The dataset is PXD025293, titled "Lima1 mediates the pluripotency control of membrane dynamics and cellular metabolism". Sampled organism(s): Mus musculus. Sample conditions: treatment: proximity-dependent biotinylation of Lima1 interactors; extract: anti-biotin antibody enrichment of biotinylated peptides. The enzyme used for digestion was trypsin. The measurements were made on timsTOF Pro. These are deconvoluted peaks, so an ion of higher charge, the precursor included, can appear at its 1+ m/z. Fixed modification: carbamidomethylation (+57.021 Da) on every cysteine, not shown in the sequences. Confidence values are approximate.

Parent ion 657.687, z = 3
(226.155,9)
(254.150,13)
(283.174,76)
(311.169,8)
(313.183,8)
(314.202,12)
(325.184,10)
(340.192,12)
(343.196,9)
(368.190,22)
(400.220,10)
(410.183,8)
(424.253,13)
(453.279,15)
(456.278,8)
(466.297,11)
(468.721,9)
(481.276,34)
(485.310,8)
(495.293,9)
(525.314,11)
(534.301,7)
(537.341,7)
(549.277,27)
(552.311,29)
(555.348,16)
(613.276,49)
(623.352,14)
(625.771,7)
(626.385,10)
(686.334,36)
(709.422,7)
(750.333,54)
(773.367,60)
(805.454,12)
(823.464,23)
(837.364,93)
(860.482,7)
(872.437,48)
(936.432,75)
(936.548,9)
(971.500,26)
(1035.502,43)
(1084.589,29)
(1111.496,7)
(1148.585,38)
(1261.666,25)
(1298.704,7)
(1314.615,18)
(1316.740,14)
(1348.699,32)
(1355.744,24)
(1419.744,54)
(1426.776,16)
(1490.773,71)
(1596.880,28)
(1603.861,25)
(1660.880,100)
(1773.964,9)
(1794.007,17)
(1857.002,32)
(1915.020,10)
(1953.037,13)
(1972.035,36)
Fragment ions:
internal GT(-18.01)L	254.150
a4	283.174
b4	311.169
internal LAAS	343.196
b5	368.190
y7-H2O²⁺	410.183
a6	453.279
y8²⁺	468.721
b6	481.276
b7-H2O	534.301
y5-CH4SO	549.277
b7	552.311
y5	613.276
b8	623.352
y6-CH4SO	686.334
y6	750.333
y7-CH4SO	773.367
b10-H2O	805.454
b10	823.464
y7	837.364
y8-CH4SO	872.437
y8	936.432
b11	936.548
y9-CH4SO	971.500
y9	1035.502
y10-CH4SO	1084.589
y10	1148.585
y11	1261.666
y12	1348.699
y13-CH4SO	1355.744
y13	1419.744
y14-CH4SO	1426.776
y14	1490.773
y16-CH4SO	1596.880
y15	1603.861
y16	1660.880
y17	1773.964
y18	1857.002
Top candidate: GGT(-18.01)LGLAASILVVSHGAYM(+15.99)R
Chance of being right: 85%
Competing matches: other (confidence 15%)
PTMs: dehydration on T3 and oxidation on M19
Cleavages seen: 14 of 19
From protein: Fructose-2,6-bisphosphatase TIGAR (Tigar, Q8BZA9)
Location: 184-203
Observed mass: 1970.039 Da
Residues the ladder does not order: G16-R20